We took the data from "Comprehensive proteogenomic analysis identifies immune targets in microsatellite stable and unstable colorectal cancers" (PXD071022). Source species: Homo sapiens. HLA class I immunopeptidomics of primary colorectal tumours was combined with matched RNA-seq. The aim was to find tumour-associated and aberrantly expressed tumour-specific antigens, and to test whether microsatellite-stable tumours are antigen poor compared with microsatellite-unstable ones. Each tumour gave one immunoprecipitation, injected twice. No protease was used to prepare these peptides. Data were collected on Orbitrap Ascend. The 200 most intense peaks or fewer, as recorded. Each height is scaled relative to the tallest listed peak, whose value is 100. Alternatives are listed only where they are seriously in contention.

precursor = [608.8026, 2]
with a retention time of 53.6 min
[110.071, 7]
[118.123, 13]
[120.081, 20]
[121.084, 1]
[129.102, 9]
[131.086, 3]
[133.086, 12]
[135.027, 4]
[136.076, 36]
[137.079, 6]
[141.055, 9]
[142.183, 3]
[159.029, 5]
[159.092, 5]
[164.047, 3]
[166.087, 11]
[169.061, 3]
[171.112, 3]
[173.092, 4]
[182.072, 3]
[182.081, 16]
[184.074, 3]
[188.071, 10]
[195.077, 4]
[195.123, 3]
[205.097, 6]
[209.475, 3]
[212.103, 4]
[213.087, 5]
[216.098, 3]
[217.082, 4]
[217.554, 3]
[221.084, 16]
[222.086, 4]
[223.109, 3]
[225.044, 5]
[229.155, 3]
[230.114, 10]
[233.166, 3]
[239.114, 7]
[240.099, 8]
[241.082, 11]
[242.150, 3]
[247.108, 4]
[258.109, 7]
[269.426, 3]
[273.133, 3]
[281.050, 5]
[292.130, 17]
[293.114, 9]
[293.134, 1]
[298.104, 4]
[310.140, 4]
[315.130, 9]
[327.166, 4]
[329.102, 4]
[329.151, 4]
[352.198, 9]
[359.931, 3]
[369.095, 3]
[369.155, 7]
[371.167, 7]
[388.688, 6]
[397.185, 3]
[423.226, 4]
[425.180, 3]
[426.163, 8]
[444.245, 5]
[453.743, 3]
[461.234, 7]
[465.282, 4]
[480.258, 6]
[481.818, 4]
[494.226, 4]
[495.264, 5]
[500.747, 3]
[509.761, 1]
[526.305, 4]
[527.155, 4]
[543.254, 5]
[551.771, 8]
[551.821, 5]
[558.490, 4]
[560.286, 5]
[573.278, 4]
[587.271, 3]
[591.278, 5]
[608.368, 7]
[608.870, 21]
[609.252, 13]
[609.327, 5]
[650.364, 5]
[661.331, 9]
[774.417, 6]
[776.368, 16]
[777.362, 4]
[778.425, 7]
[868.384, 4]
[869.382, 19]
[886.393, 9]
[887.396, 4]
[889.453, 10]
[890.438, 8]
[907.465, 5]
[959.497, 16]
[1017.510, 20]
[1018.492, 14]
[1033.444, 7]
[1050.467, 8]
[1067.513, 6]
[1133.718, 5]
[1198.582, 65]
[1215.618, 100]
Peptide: QEGQITHIQY - high, 99%
PTMs: none | Elemental formula: C53H81N15O18 | Matched intensity: 33% | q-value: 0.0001 | Protein: Zinc finger protein 335 (ZNF335, Q9H4Z2) | Residues: 1253-1262 | Species: Homo sapiens | Measured neutral mass: 1215.591 Da
Assigned peaks:
- 110.071: H immonium
- 136.076: Y immonium
- 137.079: Y immonium isotope
- 182.081: y1
- 230.114: a2
- 240.099: b2-H2O
- 241.082: b2-NH3
- 258.109: b2
- 292.130: y2-H2O
- 293.114: y2-NH3
- 293.134: y2-H2O isotope
- 298.104: b3-NH3
- 310.140: y2
- 315.130: b3
- 352.198: internal-ITH
- 388.688: b7-H2O^2
- 423.226: y3
- 425.180: b4-H2O
- 426.163: b4-NH3
- 465.282: internal-ITHI
- 480.258: internal-QITH
- 543.254: y4-NH3
- 560.286: y4
- 661.331: y5
- 774.417: y6
- 776.368: b7-H2O
- 889.453: b8-H2O
- 890.438: b8-NH3
- 907.465: b8
- 959.497: y8
- 1017.510: b9-H2O
- 1018.492: b9-NH3